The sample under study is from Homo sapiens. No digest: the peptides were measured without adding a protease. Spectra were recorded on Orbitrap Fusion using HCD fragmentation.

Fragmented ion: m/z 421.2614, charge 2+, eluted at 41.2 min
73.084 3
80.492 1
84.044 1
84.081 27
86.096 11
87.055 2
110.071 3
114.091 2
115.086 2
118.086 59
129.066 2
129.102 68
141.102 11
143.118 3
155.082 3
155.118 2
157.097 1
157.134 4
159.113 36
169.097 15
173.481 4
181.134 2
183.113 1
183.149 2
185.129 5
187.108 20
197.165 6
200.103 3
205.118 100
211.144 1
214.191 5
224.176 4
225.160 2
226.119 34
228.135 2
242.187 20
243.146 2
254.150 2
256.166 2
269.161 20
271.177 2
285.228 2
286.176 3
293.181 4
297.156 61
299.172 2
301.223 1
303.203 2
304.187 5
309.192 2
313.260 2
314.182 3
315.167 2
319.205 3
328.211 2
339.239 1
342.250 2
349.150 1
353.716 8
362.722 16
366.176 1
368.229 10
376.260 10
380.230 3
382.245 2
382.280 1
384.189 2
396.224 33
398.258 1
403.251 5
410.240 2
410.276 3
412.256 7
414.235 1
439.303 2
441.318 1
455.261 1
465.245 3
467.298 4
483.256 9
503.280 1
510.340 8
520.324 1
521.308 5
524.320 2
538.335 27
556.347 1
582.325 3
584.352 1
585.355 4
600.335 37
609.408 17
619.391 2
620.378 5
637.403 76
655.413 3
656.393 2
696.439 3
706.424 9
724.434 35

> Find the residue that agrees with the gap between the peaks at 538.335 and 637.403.
That is a gap of 99.068, so it matches valine (V) (residue mass 99.068).

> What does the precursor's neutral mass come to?
840.508 Da, found by subtracting 1.00728 from the m/z and multiplying the difference by 2.

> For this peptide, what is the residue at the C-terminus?
It is valine (V).

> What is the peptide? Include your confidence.
1. KIPAGAVSV: high, 99%

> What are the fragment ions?
84.081,K-17 immonium
86.096,L/I immonium
118.086,y1
129.066,int. AG
141.102,int. PA-28
169.097,int. PA
183.149,int. IP-28
187.108,y2-18
200.103,int. AGA
205.118,y2
211.144,int. IP
214.191,a2
224.176,b2-18
225.160,b2-17
226.119,int. PAG
228.135,int. GAV
242.187,b2
286.176,y3-18
297.156,int. PAGA
299.172,int. AGAV
304.187,y3
315.167,int. GAVS
319.205,b7^2+
339.239,b3
353.716,b8-18^2+
362.722,b8^2+
382.280,a4
396.224,int. PAGAV
410.276,b4
412.256,parent-18^2+
414.235,y5-18
439.303,a5
467.298,b5
483.256,int. PAGAVS
503.280,y6
510.340,a6
520.324,b6-18
521.308,b6-17
538.335,b6
582.325,y7-18
600.335,y7
609.408,a7
619.391,b7-18
620.378,b7-17
637.403,b7
696.439,a8
706.424,b8-18
724.434,b8